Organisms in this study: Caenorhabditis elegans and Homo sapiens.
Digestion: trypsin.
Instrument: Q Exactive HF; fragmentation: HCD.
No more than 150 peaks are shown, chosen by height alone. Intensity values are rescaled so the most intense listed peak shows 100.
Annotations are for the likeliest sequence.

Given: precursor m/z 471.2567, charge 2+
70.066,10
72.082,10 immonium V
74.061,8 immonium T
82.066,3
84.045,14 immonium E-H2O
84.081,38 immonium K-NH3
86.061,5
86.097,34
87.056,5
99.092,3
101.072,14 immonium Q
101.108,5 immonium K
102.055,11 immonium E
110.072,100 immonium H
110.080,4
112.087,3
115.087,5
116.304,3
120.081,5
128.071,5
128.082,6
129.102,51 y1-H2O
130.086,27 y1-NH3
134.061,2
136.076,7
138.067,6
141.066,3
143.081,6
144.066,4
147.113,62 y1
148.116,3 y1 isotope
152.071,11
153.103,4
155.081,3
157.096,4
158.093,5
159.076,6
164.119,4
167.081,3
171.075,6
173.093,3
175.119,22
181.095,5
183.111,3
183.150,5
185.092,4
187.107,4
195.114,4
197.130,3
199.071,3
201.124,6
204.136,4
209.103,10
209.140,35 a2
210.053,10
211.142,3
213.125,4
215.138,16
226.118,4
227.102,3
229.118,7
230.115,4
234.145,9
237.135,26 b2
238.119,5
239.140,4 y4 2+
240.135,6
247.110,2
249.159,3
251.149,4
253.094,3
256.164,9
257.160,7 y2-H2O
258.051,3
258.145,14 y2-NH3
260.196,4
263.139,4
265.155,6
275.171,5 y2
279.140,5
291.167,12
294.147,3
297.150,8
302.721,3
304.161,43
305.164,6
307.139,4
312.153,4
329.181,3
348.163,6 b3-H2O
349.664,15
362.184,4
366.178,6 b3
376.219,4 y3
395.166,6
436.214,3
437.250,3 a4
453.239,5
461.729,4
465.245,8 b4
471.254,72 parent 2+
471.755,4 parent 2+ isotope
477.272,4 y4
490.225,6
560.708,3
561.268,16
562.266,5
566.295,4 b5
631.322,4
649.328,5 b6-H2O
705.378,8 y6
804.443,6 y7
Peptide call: HVEVTTQK
Estimated confidence: 99%
Calculated monoisotopic mass: 940.4978 Da
Mass error: +1.1 ppm
From protein: Bifunctional lysine-specific demethylase and histidyl-hydroxylase NO66 (jmjc-1, O01658)
Protein positions: 86-93
Organism: Caenorhabditis elegans
Order not shown by the fragments: none